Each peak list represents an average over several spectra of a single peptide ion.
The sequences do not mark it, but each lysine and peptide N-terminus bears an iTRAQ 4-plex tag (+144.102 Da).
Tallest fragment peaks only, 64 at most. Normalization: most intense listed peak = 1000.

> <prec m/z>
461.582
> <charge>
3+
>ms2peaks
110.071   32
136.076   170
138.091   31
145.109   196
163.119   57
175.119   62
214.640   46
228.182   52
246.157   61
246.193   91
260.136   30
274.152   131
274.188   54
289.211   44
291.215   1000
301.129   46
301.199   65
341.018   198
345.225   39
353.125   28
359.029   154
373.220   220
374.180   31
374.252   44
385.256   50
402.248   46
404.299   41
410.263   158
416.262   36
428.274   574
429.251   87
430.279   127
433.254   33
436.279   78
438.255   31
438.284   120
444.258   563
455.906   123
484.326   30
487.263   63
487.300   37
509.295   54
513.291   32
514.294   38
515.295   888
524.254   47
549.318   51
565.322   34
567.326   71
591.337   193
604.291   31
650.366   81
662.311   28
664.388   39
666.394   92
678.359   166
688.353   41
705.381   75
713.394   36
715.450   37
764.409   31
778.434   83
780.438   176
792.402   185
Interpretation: EVAAYNYHK (0.99)
PTMs: only the fixed ones | Chemical formula: C58[13C]6H95N15[15N]2O17 | Calculated monoisotopic mass: 1381.7234 Da | Matched intensity: 68% | Order not shown by the fragments: none
Interpreted peaks: {"110.071": "immonium H", "136.076": "immonium Y", "145.109": "cleaved tag", "214.640": "y2++", "246.157": "a1", "274.152": "b1", "274.188": "y1-NH3", "291.215": "y1", "301.129": "int. YH", "345.225": "a2", "373.220": "b2", "410.263": "y2-H2O", "416.262": "a3", "428.274": "y2", "444.258": "b3", "455.906": "parent-NH3+++", "487.300": "a4", "515.295": "b4", "591.337": "y3", "650.366": "a5", "678.359": "b5", "688.353": "y4-NH3", "705.381": "y4", "764.409": "a6", "792.402": "b6"}

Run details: The sample material stems from Plasmodium falciparum. Method used for fragmentation: HCD.